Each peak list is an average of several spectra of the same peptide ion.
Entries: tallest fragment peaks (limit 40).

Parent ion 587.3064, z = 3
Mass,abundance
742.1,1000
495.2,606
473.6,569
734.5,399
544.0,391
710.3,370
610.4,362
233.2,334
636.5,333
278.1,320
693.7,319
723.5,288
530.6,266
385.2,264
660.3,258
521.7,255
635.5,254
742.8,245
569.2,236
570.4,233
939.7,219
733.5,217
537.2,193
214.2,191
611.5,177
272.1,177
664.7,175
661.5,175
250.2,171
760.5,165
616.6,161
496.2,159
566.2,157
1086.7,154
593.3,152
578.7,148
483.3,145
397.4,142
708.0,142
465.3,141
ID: YNPDALM[+15.9949]TDLPKPLR [confident]
Formula: C78H126N20O24S; Explained intensity: 41%; Source protein: ATP-dependent RNA helicase RhlB (rhlB, P0A8J8); Protein positions: 384-398; Species: Escherichia coli; Residues whose order the peaks leave open: Y1-N2, D4-L6, T8-D9, P11-K12, P13-R15
Fragment assignments: a2 = 250.2, b2 = 278.1, y3 = 385.2, y13+++ = 495.2, y9++ = 544.0, y5-NH3 = 593.3, y5 = 610.4, y5 M+1 = 611.5, y12++ = 693.7, y6 = 723.5, y13++ = 742.1, y8 = 939.7, y9 = 1086.7

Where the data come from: Sample: Escherichia coli. Frag. method: HCD. Expect fragment mass errors of up to 0.5 m/z.